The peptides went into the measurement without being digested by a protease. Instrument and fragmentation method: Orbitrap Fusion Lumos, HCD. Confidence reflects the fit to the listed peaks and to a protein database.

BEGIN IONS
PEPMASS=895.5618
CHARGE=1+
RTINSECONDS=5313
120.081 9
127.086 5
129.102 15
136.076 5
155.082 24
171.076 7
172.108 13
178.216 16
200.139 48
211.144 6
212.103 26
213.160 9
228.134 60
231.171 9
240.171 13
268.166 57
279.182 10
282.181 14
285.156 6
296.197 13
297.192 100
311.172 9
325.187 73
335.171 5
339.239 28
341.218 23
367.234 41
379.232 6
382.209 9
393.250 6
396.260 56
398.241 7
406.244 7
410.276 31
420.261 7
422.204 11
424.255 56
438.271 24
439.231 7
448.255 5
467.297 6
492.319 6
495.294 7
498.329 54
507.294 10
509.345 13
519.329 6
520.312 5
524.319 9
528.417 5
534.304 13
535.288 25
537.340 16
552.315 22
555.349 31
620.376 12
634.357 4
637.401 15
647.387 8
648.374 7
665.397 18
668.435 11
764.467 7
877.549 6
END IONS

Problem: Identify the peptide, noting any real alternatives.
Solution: NIIGPGIVL (prob. 99%)

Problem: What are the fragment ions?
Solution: 231.17 [y2 +VL] | 498.33 [y5 +PGI] | 555.35 [y6 +G] | 668.44 [y7 +I] | 228.13 [b2 +NI] | 341.22 [b3 +I] | 398.24 [b4 +G] | 495.29 [b5 +P] | 552.32 [b6 +G] | 665.40 [b7 +I] | 764.47 [b8 +V] | 213.16 [y2-H2O] | 534.30 [b6-H2O] | 535.29 [b6-NH3] | 647.39 [b7-H2O] | 648.37 [b7-NH3] | 200.14 [a2] | 467.30 [a5] | 524.32 [a6] | 637.40 [a7] | 877.55 [p-H2O] | 212.10 [int(GPG)] | 268.17 [int(IGP)] | 325.19 [int(IGPG)] | 367.23 [int(PGIV)]

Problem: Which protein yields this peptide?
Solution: Glycine amidinotransferase, mitochondrial (GATM, P50440), residues 309 to 317.

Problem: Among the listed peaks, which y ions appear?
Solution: y2, y5, y6 and y7.

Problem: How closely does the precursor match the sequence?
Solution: The calculated m/z comes out at 895.5611, for an error of +0.7 ppm.

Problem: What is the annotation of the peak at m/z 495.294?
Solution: m/z 495.294: b5, the first 5 residues (NIIGP), charge 1+.